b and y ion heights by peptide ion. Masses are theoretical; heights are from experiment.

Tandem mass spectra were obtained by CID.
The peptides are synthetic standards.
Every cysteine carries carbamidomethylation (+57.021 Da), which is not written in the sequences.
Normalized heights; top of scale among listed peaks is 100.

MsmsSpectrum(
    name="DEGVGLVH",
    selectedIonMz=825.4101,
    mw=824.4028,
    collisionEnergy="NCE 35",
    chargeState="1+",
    peakList=[(245.077, 3, "b2"), (255.145, 27, "y2"), (302.098, 7, "b3"), (368.229, 9, "y3"), (401.167, 9, "b4"), (425.251, 38, "y4"), (458.188, 6, "b5"), (524.319, 13, "y5"), (571.272, 63, "b6"), (581.341, 81, "y6"), (670.341, 100, "b7"), (710.383, 77, "y7")]
)

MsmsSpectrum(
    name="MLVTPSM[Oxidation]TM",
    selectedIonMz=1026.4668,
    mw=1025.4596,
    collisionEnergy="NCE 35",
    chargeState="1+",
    peakList=[(398.141, 2, "y3"), (445.248, 1, "b4"), (485.173, 2, "y4"), (582.226, 100, "y5"), (629.333, 2, "b6"), (683.274, 49, "y6"), (776.368, 8, "b7"), (782.342, 7, "y7"), (877.416, 10, "b8")]
)

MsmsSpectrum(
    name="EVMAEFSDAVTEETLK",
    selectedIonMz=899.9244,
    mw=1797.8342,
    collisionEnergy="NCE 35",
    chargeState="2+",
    peakList=[(360.159, 5, "b3"), (361.245, 7, "y3"), (431.196, 10, "b4"), (445.745, 1, "y8 2+"), (490.287, 22, "y4"), (503.259, 3, "y9 2+"), (546.775, 2, "y10 2+"), (560.238, 16, "b5"), (619.330, 28, "y5"), (620.309, 5, "y11 2+"), (684.830, 4, "y12 2+"), (707.307, 27, "b6"), (720.377, 100, "y6"), (785.869, 25, "y14 2+"), (794.339, 15, "b7"), (819.446, 32, "y7"), (835.403, 6, "y15 2+"), (890.483, 66, "y8"), (909.366, 3, "b8"), (980.403, 17, "b9"), (1005.510, 40, "y9"), (1079.471, 40, "b10"), (1092.542, 84, "y10"), (1180.519, 12, "b11"), (1239.610, 90, "y11"), (1309.562, 8, "b12"), (1368.653, 36, "y12"), (1438.604, 9, "b13"), (1439.690, 24, "y13"), (1539.652, 4, "b14"), (1570.730, 6, "y14"), (1652.736, 7, "b15")]
)

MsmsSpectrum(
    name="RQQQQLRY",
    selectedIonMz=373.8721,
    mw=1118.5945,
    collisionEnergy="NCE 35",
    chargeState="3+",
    peakList=[(182.081, 38, "y1"), (207.116, 19, "b3 2+"), (226.137, 5, "y3 2+"), (271.146, 58, "b4 2+"), (285.167, 35, "b2"), (290.166, 7, "y4 2+"), (335.175, 74, "b5 2+"), (338.182, 24, "y2"), (354.195, 15, "y5 2+"), (391.717, 18, "b6 2+"), (413.226, 36, "b3"), (418.225, 8, "y6 2+"), (451.266, 100, "y3"), (469.768, 29, "b7 2+"), (482.254, 1, "y7 2+"), (541.284, 10, "b4"), (579.325, 59, "y4"), (669.343, 3, "b5"), (707.383, 6, "y5")]
)

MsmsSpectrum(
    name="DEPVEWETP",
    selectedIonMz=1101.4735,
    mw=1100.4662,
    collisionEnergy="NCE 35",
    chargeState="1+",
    peakList=[(532.240, 2, "y4"), (570.241, 2, "b5"), (661.283, 3, "y5"), (756.320, 10, "b6"), (857.404, 12, "y7"), (885.362, 22, "b7"), (986.410, 100, "b8")]
)

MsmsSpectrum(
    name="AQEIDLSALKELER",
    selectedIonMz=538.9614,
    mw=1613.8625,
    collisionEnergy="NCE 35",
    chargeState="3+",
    peakList=[(200.103, 6, "b2"), (329.146, 3, "b3"), (529.814, 3, "y9 2+"), (587.327, 5, "y10 2+"), (643.869, 11, "y11 2+"), (708.391, 100, "y12 2+")]
)

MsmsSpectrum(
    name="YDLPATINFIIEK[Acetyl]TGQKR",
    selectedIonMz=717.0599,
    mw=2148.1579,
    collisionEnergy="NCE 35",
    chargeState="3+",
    peakList=[(279.098, 4, "b2"), (392.182, 5, "b3"), (688.388, 2, "y11 2+"), (744.930, 2, "y12 2+"), (795.454, 2, "y13 2+"), (830.973, 5, "y14 2+"), (831.443, 7, "b14 2+"), (879.499, 100, "y15 2+"), (936.041, 13, "y16 2+"), (993.555, 2, "y17 2+")]
)

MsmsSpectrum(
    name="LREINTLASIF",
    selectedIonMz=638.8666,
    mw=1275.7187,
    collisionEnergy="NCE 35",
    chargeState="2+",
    peakList=[(279.170, 17, "y2"), (366.202, 8, "y3"), (437.239, 12, "y4"), (456.269, 12, "b8 2+"), (499.785, 42, "b9 2+"), (512.319, 79, "b4"), (550.324, 8, "y5"), (556.327, 100, "b10 2+"), (626.362, 8, "b5"), (727.410, 8, "b6"), (840.494, 42, "b7"), (911.531, 62, "b8"), (998.563, 67, "b9"), (1111.647, 12, "b10")]
)

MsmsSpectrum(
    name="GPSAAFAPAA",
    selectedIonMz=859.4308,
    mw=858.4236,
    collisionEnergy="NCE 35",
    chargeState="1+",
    peakList=[(258.145, 2, "y3"), (313.151, 2, "b4"), (329.182, 2, "y4"), (384.188, 3, "b5"), (476.250, 3, "y5"), (531.256, 15, "b6"), (547.287, 2, "y6"), (602.293, 100, "b7"), (618.325, 2, "y7"), (699.346, 4, "b8"), (770.383, 22, "b9")]
)